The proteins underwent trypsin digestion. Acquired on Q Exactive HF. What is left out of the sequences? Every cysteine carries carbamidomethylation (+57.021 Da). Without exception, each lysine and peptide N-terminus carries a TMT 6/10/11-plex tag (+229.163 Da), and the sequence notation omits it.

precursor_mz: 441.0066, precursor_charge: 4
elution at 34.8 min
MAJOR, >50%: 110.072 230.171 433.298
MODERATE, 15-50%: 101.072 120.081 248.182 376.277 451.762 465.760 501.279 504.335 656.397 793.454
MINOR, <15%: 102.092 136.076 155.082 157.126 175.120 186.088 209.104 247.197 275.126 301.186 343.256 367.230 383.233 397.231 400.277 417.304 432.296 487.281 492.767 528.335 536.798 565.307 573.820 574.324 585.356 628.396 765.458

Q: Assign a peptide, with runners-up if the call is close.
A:
1) LGQGAHHAAGQAGK	confident, 99%

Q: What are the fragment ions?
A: 101.07 is imm Q, 110.07 is imm H, 186.09 is GQ internal, 209.10 is AH internal, 230.17 is cleaved tag, 275.13 is HH internal, 343.26 is b1, 376.28 is y1, 397.23 is b6^2+, 400.28 is b2, 433.30 is y2, 465.76 is b7^2+, 492.77 is b8-NH3^2+, 501.28 is b8^2+, 504.34 is y3, 528.34 is b3, 536.80 is b9^2+, 565.31 is b10^2+, 585.36 is b4, 628.40 is a5, 656.40 is b5, 765.46 is a6, 793.45 is b6

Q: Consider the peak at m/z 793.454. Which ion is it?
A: The peak at m/z 793.454 is the ion b6, which here means the first 6 residues (LGQGAH), charge 1+.

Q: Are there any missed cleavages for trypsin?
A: None.

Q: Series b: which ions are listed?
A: b1, b2, b3, b4, b5, b6, b7, b8, b9 and b10.

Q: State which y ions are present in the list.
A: y1, y2 and y3.